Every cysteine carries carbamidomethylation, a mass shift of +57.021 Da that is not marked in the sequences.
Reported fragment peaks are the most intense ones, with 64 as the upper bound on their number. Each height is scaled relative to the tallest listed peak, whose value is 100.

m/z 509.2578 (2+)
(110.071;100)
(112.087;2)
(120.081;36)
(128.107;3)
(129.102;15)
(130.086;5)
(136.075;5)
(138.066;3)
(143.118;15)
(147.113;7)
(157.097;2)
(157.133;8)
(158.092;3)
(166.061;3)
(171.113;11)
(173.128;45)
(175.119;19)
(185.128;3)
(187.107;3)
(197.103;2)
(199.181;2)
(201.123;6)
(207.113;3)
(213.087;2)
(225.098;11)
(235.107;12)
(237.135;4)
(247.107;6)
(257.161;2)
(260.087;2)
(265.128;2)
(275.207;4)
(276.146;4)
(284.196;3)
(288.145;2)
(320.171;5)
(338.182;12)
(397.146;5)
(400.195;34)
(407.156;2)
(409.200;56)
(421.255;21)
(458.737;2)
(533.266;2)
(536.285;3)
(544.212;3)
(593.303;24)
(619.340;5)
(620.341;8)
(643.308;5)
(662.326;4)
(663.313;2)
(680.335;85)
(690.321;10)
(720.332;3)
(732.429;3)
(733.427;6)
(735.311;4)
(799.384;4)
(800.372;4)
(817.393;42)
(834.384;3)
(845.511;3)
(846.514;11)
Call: TVHSGDFVR
Chance of being right: 99%
Alternative assignments: none close
Modified residues: none
Calculated mass: 1016.5039 Da
Precursor mass error: -2.8 ppm
Cleavages seen: 7 of 8
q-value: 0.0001
From protein: Peptidyl-prolyl cis-trans isomerase FKBP9 (Fkbp9, Q9Z247)
Location: 50-58
Measured neutral mass: 1016.501 Da
Order not shown by the fragments: F7-V8
Peak labels:
(110.071;100) = immonium H
(112.087;2) = immonium R-NH3
(120.081;36) = immonium F
(128.107;3) = ?
(129.102;15) = ?
(130.086;5) = ?
(136.075;5) = ?
(138.066;3) = ?
(143.118;15) = ?
(147.113;7) = ?
(157.097;2) = ?
(157.133;8) = ?
(158.092;3) = y1-NH3
(166.061;3) = ?
(171.113;11) = ?
(173.128;45) = a2
(175.119;19) = y1
(185.128;3) = ?
(187.107;3) = ?
(197.103;2) = int. HS-CO
(199.181;2) = ?
(201.123;6) = b2
(207.113;3) = ?
(213.087;2) = ?
(225.098;11) = int. HS
(235.107;12) = ?
(237.135;4) = int. VH
(247.107;6) = ?
(257.161;2) = y2-NH3
(260.087;2) = int. SGD
(265.128;2) = ?
(275.207;4) = ?
(276.146;4) = ?
(284.196;3) = ?
(288.145;2) = ?
(320.171;5) = b3-H2O
(338.182;12) = b3
(397.146;5) = int. HSGD
(400.195;34) = y7-H2O²⁺
(407.156;2) = int. SGDF
(409.200;56) = y7²⁺
(421.255;21) = y3
(458.737;2) = y8²⁺
(533.266;2) = ?
(536.285;3) = y4
(544.212;3) = ?
(593.303;24) = y5
(619.340;5) = ?
(620.341;8) = ?
(643.308;5) = ?
(662.326;4) = y6-H2O
(663.313;2) = y6-NH3
(680.335;85) = y6
(690.321;10) = ?
(720.332;3) = ?
(732.429;3) = ?
(733.427;6) = ?
(735.311;4) = ?
(799.384;4) = y7-H2O
(800.372;4) = y7-NH3
(817.393;42) = y7
(834.384;3) = ?
(845.511;3) = ?
(846.514;11) = ?
Probable co-eluting peptide: AVLLTQDKK, 2+, precursor 508.31. Ions: y1 147.113, b2 171.113, y2 275.207, b3 284.196, y5 619.340, y6 732.429, y7 845.511

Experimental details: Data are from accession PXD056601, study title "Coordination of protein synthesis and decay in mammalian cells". Biological source: Mus musculus. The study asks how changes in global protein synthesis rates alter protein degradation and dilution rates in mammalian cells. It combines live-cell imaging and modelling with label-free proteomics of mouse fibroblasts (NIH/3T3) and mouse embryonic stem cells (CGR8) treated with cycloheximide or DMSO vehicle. FASP digestion (TCEP reduction, iodoacetamide alkylation, trypsin/LysC), C18 StageTip desalting; nanoLC on 50 cm C18 column, 150 min gradient, Orbitrap Exploris 480, data-dependent HCD acquisition, label-free quantification. Protease: trypsin. Which instrument and fragmentation? Orbitrap Exploris 480 and HCD.